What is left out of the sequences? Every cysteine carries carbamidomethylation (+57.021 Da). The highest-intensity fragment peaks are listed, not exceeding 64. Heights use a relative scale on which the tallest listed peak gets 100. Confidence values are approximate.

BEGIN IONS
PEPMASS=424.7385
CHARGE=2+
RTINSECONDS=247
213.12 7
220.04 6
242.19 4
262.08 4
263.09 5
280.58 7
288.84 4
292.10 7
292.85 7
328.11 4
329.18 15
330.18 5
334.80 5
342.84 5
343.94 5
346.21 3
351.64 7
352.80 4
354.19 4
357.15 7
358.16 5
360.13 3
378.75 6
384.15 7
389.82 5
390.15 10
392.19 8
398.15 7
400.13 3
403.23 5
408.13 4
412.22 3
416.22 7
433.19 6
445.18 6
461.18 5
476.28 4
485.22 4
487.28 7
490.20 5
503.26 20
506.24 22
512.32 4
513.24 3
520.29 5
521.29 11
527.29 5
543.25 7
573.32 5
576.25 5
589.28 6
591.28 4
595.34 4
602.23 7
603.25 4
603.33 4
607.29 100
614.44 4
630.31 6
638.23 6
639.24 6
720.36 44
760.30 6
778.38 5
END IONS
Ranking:
* KITCQAK (fairly confident, 95%)
PTMs: only the fixed ones | Chemical formula: C35H65N11O11S | Calculated monoisotopic mass: 847.4586 Da | Source protein: Uncharacterized protein (CCNA_00425, A0A0H3C3P6) | Residues: 123-129 | Order not fixed by the main ion series: Q5-K7
Peak labels:
346.21 → y3
506.24 → y4
607.29 → y5
720.36 → y6
242.19 → b2
503.26 → b4
329.18 → y3-NH3
589.28 → y5-H2O
416.22 → precursor-NH3^2
262.08 → int. TC
461.18 → int. TCQA

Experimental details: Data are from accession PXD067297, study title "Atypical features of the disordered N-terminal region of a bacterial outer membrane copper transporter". The biological material was derived from Caulobacter vibrioides NA1000. Recorded for this sample: strain: NA1000; medium: PYE. Proteins were subjected to digestion with trypsin. Mass spectrometer used: timsTOF Pro.